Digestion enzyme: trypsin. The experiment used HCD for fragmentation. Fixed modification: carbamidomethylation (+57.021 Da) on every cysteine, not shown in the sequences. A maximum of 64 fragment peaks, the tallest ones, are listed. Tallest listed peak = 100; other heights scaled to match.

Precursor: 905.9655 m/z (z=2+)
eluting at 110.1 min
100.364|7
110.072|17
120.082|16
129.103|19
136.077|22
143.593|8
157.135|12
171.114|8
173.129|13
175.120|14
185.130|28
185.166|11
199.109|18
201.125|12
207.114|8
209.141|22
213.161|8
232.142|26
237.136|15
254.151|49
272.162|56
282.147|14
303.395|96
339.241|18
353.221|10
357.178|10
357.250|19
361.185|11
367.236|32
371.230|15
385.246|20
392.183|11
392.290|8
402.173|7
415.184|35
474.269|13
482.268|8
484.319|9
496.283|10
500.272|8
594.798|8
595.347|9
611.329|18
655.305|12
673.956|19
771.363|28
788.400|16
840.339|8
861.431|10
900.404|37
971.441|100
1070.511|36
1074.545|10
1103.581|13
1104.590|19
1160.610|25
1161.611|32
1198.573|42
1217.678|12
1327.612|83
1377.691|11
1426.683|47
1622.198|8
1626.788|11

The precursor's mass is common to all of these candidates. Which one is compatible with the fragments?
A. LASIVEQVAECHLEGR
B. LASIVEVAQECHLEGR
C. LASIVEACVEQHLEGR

Answer: A
b and y ions that find a matching peak: 17 for A, 15 for B and 13 for C.

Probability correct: 0.99
Fragment ions:
110.072 immonium H
157.135 a2
171.114 internal-VA
173.129 internal-SI-CO
175.120 y1
185.130 b2
185.166 internal-IV-CO
201.125 internal-SI
213.161 internal-IV
232.142 y2
254.151 b3-H2O
272.162 b3
357.178 internal-VEQ
357.250 a4
361.185 y3
367.236 b4-H2O
371.230 internal-ASIV
385.246 b4
474.269 y4
484.319 b5
595.347 b6-H2O
611.329 y5
655.305 y11-H2O++
771.363 y6
900.404 y7
971.441 y8
1070.511 y9
1198.573 y10
1327.612 y11
1426.683 y12
1626.788 y14